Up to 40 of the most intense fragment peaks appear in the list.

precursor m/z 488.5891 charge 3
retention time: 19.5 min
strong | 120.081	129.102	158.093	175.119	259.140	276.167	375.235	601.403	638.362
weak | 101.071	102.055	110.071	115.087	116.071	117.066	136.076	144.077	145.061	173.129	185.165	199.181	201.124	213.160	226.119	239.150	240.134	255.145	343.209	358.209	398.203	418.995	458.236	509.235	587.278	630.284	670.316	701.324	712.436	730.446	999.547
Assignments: 101.071 imm(Q), 102.055 imm(E), 117.066 a2, 145.061 b2, 158.093 y1-NH3, 173.129 int. VT-CO, 175.119 y1, 185.165 int. IV-CO, 201.124 int. VT, 213.160 int. IV, 259.140 y2-NH3, 276.167 y2, 358.209 y3-NH3, 375.235 y3, 587.278 b6, 601.403 y5, 670.316 b7-CH4SO, 712.436 y6-H2O, 730.446 y6, 999.547 y9-CH4SO
Possible identities:
1. GSQKADM(ox)ELIVTR 99%
Calculated mass: 1462.7450 Da
Measured neutral mass: 1462.745 Da

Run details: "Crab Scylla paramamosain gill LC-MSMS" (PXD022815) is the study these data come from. Sample organism: Scylla paramamosain. Peptides were generated by digestion with trypsin. Acquisition: HCD on Orbitrap Fusion Lumos.